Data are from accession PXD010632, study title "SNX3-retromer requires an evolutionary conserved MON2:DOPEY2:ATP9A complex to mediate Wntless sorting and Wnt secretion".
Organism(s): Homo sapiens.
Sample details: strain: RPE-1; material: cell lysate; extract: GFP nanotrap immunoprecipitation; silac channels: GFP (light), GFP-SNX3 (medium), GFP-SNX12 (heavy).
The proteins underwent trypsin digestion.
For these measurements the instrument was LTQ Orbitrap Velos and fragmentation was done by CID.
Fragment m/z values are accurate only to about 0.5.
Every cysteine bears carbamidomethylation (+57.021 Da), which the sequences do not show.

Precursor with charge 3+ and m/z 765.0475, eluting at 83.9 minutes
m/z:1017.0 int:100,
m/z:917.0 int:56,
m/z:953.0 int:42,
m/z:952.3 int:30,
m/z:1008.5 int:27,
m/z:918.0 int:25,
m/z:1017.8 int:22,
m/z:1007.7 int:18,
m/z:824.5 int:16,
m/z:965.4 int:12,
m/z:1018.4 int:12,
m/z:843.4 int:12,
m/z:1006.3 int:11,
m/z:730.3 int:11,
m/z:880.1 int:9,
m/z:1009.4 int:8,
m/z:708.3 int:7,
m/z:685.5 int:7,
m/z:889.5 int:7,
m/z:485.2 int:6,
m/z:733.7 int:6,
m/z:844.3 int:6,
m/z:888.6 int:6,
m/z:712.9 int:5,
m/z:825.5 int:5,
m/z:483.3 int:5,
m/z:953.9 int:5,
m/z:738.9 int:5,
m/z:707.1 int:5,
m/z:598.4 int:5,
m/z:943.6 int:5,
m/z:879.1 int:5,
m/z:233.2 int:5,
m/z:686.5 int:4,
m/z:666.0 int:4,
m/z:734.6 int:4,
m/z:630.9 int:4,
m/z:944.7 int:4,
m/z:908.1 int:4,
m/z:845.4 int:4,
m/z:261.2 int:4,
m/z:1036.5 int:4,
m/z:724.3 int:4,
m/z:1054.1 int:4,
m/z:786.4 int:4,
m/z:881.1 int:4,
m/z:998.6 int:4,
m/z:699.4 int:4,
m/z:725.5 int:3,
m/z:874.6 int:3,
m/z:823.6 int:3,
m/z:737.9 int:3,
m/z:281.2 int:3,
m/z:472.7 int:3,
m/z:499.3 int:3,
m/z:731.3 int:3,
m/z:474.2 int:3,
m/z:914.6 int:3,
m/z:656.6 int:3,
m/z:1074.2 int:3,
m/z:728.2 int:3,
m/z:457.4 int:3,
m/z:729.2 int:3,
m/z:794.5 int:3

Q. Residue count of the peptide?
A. Peptide length = 20 residues.

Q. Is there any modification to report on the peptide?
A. Yep: a heavy SILAC label on R20.

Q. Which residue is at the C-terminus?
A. Arginine (R).

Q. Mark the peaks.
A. {"233.2": "a2", "261.2": "b2", "499.3": "y4", "598.4": "y5", "685.5": "y6", "786.4": "y7", "824.5": "y14^2", "843.4": "y8", "844.3": "y8 isotope", "917.0": "y16^2", "952.3": "y17^2", "1006.3": "y9", "1017.0": "y18^2"}

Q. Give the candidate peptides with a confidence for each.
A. FIEAGQYNNHLYGTSVQSVR(+10.01)
Certainty: 99%

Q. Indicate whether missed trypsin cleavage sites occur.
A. It has none.

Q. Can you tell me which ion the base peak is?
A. The annotation at m/z 1017.0 is y18^2, which stands for the last 18 residues (EAGQYNNHLYGTSVQSVR), charge 2+.

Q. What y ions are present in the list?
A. y4, y5, y6, y7, y8, y9, y14, y16, y17 and y18.